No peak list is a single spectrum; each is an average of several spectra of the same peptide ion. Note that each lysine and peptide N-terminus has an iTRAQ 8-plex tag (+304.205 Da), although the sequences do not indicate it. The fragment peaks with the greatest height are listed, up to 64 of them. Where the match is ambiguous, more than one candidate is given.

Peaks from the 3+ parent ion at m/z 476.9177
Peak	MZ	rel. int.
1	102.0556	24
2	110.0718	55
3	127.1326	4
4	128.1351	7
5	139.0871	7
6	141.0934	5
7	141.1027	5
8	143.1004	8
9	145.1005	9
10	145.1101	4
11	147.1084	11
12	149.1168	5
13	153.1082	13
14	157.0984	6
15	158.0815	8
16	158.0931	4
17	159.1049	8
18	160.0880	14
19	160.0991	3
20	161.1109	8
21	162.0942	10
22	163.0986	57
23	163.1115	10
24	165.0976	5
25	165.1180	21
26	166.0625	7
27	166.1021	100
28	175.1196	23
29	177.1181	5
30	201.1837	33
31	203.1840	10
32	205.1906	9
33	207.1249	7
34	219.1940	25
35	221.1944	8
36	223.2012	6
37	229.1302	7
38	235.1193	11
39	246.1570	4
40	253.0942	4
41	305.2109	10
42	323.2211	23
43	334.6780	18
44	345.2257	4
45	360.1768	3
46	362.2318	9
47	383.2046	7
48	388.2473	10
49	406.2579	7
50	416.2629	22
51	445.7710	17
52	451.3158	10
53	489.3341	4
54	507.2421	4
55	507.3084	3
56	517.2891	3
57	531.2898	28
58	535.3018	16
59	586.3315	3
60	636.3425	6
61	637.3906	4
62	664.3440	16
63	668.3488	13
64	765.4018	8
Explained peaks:
110.0718,imm. H
531.2898,y_5
102.0556,imm. E
175.1196,y_1
416.2629,y_4
334.6780,y_6 2+
535.3018,b_2
664.3440,b_3
668.3488,y_6
305.2109,cleaved tag
765.4018,y_7
406.2579,b_1
229.1302,y_2-NH3
383.2046,y_7 2+
507.2421,b_6 2+
158.0931,y_1-NH3
246.1570,y_2
345.2257,y_3
507.3084,a_2
517.2891,b_2-H2O
Likeliest peptide: TEEPHDAVAR
Confidence: 99%
PTMs: only the fixed ones | Elemental formula: C53[13C]7H97N18[15N]O21 | Calculated mass: 1427.7312 Da | Matched intensity: 34% | From protein: 2-octaprenylphenol hydroxylase (ubiI, P25535) | Residues the ladder does not order: none

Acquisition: Species: Escherichia coli. The method of fragmentation was HCD.